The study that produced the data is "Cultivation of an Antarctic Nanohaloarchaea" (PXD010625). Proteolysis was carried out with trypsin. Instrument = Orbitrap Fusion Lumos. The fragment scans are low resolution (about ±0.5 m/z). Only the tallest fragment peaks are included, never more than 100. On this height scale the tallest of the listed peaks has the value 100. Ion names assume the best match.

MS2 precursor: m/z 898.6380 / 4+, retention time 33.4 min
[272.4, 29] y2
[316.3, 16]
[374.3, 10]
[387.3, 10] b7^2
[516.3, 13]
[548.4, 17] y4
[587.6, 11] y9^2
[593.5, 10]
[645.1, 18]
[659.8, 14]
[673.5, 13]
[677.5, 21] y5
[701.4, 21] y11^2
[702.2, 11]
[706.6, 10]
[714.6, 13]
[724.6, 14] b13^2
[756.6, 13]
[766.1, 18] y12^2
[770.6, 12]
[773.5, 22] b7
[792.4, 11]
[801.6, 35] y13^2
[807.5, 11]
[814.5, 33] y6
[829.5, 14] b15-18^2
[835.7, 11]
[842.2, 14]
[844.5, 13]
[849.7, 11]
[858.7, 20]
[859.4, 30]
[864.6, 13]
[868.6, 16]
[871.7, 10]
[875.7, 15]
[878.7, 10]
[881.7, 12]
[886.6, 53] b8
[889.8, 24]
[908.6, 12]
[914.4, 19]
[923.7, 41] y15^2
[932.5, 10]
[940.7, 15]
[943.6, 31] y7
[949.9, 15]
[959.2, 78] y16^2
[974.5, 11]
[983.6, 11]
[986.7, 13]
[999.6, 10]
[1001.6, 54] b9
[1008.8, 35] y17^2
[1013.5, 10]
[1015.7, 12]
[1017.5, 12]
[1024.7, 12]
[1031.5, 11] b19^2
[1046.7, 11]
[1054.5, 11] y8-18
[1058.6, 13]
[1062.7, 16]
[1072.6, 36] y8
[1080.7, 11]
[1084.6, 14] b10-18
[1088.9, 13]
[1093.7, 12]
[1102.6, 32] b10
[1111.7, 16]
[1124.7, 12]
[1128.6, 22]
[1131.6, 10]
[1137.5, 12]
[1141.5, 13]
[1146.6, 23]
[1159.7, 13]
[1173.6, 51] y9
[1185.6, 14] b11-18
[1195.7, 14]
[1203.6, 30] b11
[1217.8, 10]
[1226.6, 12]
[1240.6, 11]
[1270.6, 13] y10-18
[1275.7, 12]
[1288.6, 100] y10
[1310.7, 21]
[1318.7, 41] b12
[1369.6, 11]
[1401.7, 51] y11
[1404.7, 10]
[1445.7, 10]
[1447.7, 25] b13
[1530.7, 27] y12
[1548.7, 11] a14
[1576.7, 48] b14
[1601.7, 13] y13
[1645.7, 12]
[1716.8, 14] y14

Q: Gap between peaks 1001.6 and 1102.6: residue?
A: The gap equals 101.0 and corresponds to threonine (T), which has a residue mass of 101.0.

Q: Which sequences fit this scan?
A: {"TADDDRVIDTTDEEVAEDAEIDTEEHEFEPR": "99%"}